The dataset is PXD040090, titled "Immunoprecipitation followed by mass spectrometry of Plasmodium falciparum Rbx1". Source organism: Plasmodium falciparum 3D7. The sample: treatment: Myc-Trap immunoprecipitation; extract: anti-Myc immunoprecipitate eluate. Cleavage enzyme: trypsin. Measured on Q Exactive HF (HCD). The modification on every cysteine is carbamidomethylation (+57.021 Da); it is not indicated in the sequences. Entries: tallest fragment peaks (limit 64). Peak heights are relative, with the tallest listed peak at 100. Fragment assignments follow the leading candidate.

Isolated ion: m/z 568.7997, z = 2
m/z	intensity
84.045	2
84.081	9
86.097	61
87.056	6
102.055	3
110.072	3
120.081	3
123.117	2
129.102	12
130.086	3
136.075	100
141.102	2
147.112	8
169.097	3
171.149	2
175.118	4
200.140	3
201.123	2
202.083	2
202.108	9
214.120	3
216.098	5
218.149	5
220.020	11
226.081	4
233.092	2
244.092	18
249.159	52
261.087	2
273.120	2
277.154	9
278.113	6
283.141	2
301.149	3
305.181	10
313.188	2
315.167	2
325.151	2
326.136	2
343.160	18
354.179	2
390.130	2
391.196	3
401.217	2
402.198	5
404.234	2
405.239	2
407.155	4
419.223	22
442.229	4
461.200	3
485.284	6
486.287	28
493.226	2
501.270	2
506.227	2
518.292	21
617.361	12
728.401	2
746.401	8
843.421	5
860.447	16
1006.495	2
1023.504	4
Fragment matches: 147.112 is y1, 218.149 is y2, 305.181 is y3, 419.223 is y4, 518.292 is y5, 617.361 is y6, 746.401 is y7, 860.447 is y8, 1023.504 is y9, 277.154 is b2, 391.196 is b3, 129.102 is y1-H2O, 130.086 is y1-NH3, 200.140 is y2-H2O, 201.123 is y2-NH3, 401.217 is y4-H2O, 402.198 is y4-NH3, 501.270 is y5-NH3, 843.421 is y8-NH3, 249.159 is a2, 202.083 is internal NS, 214.120 is internal VN, 216.098 is internal NE-CO, 226.081 is internal NE-H2O, 244.092 is internal NE, 273.120 is internal NSA, 278.113 is internal YN, 283.141 is internal VNS-H2O, 301.149 is internal VNS, 313.188 is internal VVN, 325.151 is internal NEV-H2O, 343.160 is internal NEV, 407.155 is internal YNE, 442.229 is internal NEVV, 84.045 is imm(E-H2O), 84.081 is imm(K-NH3), 86.097 is imm(L/I), 87.056 is imm(N), 102.055 is imm(E), 136.075 is imm(Y)
Interpretation: LYNEVVNSAK (almost certain, 99%)
Elemental formula: C50H81N13O17; Monoisotopic mass: 1135.5873 Da; Precursor error: -2.2 ppm; Share of listed intensity explained: 82%; Bond coverage: 9 of 9; Protein match: Membrane associated histidine-rich protein 2 (PF3D7_1353200, Q8IDG8); Residues: 91-100; Species: Plasmodium falciparum